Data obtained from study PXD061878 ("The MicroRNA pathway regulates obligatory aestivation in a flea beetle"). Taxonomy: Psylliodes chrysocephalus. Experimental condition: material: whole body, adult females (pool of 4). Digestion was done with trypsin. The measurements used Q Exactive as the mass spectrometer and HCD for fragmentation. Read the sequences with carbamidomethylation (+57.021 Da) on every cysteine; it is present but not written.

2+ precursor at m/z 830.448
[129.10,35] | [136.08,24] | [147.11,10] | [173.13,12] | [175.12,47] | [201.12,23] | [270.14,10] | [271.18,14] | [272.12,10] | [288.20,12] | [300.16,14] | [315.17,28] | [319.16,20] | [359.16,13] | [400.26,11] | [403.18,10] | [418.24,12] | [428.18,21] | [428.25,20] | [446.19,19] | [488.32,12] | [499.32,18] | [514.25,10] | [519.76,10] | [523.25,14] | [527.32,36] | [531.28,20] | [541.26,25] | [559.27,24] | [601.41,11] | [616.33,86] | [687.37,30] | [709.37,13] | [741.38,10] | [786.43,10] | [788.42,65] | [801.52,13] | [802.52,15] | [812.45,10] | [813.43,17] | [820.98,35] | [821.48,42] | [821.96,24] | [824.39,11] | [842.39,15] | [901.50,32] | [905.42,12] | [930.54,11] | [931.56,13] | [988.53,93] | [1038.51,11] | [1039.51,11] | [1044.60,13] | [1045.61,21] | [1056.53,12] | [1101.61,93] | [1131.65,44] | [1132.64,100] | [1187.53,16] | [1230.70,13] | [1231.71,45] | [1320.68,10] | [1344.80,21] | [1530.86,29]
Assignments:
147.11 y1 +K
319.16 y3 +GD
616.33 y6 +PTV
687.37 y7 +A
788.42 y8 +T
901.50 y9 +I
988.53 y10 +S
1101.61 y11 +L
201.12 b2 +LS
403.18 b4 +SD
559.27 b6 +GV
129.10 y1-18
270.14 b3-18
541.26 b6-18
741.38 b8-18
173.13 a2
531.28 a6
272.12 internal DGV
359.16 internal SDGV
Peptide matches:
1. LSSDGVLSITAPTVGDK (0.99)
Modifications: none; Formula: C71H122N18O27; Calculated mass: 1658.8727 Da; Intensity explained: 40%; Bond coverage: 10 of 16; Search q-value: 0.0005; Protein match: SHSP domain-containing protein (PSYICH_LOCUS5132, A0A9P0GBV1); Protein's organism: Psylliodes chrysocephalus